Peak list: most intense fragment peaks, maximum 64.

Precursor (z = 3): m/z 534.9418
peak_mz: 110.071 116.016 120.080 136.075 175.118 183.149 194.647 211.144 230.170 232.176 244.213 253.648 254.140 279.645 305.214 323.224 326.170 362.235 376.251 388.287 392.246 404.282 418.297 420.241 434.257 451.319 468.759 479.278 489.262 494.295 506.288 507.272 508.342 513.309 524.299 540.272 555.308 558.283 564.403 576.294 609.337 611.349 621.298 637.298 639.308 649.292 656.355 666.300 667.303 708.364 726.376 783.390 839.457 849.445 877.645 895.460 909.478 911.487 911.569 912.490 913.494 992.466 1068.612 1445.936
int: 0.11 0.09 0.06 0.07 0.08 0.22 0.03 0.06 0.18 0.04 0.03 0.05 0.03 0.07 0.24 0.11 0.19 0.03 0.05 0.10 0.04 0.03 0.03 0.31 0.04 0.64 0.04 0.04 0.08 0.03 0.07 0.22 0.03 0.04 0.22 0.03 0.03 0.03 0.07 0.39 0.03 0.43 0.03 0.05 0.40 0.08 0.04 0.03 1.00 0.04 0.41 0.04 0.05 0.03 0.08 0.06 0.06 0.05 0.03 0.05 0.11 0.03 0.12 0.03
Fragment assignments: 183.149 int. PL-CO, 211.144 int. PL, 305.214 intact tag, 326.170 int. PLD, 392.246 a1, 420.241 b1, 451.319 y1, 468.759 y5++, 479.278 a2, 489.262 b2-H2O, 507.272 b2, 611.349 y2, 639.308 a3, 649.292 b3-H2O, 667.303 b3, 708.364 y3-H2O, 726.376 y3, 839.457 y4, 992.466 b6
Top candidate: [TMTpro]-DSC[Carbamidomethyl]PLDC[Carbamidomethyl]K[TMTpro]
Chance of being right: 99%
Formula: C54[13C]14H113N13[15N]4O22S2
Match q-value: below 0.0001
Order not shown by the fragments: none

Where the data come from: Biological source: Mus musculus. Protease used: trypsin. Analysis was carried out on Orbitrap Fusion Lumos.